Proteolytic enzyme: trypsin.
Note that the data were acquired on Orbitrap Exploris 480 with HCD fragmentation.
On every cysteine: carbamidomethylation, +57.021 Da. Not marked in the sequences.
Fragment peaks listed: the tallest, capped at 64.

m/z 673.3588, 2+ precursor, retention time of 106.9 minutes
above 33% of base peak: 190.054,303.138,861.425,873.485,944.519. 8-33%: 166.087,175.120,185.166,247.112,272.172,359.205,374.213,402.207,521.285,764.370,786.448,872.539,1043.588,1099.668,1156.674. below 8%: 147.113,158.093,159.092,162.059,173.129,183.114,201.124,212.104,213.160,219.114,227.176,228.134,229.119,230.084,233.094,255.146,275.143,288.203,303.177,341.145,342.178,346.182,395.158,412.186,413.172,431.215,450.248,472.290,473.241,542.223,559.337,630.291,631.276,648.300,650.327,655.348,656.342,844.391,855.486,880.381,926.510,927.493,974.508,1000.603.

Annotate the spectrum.
y1 at 175.120; y2 at 272.172; y3 at 359.205; y4 at 472.290; y7 at 786.448; y8 at 873.485; y9 at 944.519; y10 at 1043.588; y11 at 1156.674; b1 at 190.054; b2 at 303.138; b3 at 402.207; b4 at 473.241; y1-NH3 at 158.093; y2-NH3 at 255.146; y3-NH3 at 342.178; y6-NH3 at 656.342; y9-H2O at 926.510; y9-NH3 at 927.493; b6-H2O at 655.348; a1 at 162.059; a2 at 275.143; a3 at 374.213; SL-CO internal at 173.129; SL-H2O internal at 183.114; LV-CO internal at 185.166; SL internal at 201.124; LV internal at 213.160; LN internal at 228.134

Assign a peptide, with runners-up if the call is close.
{"[Acetyl]-M[Oxidation]LVASLNSLSPR": "99%"}
Likely interfering peptide: VM[Oxidation]VQPINLIFR [z=2] - b2 at 247.112; b3 at 346.182; y7 at 872.539; y8 at 1000.603; y9 at 1099.668